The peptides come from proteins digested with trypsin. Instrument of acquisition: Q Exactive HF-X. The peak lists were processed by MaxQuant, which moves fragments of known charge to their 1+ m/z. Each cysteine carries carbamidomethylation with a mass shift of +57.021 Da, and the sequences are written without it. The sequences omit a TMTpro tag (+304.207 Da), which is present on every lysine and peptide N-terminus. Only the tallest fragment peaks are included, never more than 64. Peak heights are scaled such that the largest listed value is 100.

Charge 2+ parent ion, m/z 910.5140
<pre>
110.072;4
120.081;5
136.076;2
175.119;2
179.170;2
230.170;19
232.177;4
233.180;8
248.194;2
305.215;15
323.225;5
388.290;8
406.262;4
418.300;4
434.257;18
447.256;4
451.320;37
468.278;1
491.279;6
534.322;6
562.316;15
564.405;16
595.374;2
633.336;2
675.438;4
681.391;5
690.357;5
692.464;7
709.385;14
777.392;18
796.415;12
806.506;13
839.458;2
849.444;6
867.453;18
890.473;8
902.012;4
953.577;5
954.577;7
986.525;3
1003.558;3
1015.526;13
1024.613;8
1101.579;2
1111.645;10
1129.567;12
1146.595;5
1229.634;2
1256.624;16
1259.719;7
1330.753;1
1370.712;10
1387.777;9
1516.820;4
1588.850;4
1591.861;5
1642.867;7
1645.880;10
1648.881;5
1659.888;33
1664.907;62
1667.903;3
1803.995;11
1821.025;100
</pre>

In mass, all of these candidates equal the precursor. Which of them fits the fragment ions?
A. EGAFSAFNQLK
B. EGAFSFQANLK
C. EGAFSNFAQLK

Answer: A
b and y ions matched in the spectrum: 14 for A, 10 for B and 11 for C.

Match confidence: 99%
Peak identities: imm(F) at 120.081, cleaved tag at 305.215, a1+ at 406.262, b1+ at 434.257, y1+ at 451.320, b2+ at 491.279, a3+ at 534.322, b3+ at 562.316, y2+ at 564.405, y3-NH3+ at 675.438, a4+ at 681.391, y3+ at 692.464, b4+ at 709.385, b5+ at 796.415, y4+ at 806.506, a6+ at 839.458, b6-H2O+ at 849.444, b6+ at 867.453, y5+ at 953.577, y6+ at 1024.613, y7+ at 1111.645, b9+ at 1256.624